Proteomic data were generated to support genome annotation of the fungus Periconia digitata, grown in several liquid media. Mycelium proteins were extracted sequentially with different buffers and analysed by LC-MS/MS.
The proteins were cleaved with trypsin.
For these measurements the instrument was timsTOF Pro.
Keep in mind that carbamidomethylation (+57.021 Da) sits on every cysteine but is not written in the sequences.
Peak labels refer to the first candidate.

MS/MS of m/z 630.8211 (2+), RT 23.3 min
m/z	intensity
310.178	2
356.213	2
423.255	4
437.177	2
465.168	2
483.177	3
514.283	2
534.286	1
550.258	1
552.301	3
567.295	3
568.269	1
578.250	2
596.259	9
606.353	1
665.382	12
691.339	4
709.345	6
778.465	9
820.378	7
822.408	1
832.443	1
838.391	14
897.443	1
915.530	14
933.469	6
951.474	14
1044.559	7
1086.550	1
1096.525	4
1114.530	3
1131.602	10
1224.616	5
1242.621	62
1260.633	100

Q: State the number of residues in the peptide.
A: The peptide has 10 residues.

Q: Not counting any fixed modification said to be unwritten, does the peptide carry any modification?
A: None to report.

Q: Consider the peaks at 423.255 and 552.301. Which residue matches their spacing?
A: Taking the difference yields 129.046, in agreement with glutamate (E), residue mass 129.043.

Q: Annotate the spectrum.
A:
310.18 → y(2)
356.21 → int(LLE)
423.26 → y(3)
465.17 → b(4)-18
483.18 → b(4)
514.28 → y(8)-17^2
534.29 → y(4)-18
552.30 → y(4)
568.27 → a(5)
578.25 → b(5)-18
596.26 → b(5)
665.38 → y(5)
691.34 → b(6)-18
709.35 → b(6)
778.47 → y(6)
820.38 → b(7)-18
838.39 → b(7)
915.53 → y(7)
933.47 → b(8)-18
951.47 → b(8)
1044.56 → y(8)
1096.53 → b(9)-18
1114.53 → b(9)
1131.60 → y(9)
1260.63 → prec

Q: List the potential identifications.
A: ESEHLLELYK, probability 99%

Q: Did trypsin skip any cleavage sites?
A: No, none.

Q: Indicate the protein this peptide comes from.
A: Putative transcription factor kapC (PDIGIT_LOCUS13564, A0A9W4UP82), residues 135 to 144.

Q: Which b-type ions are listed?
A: b4, b5, b6, b7, b8 and b9.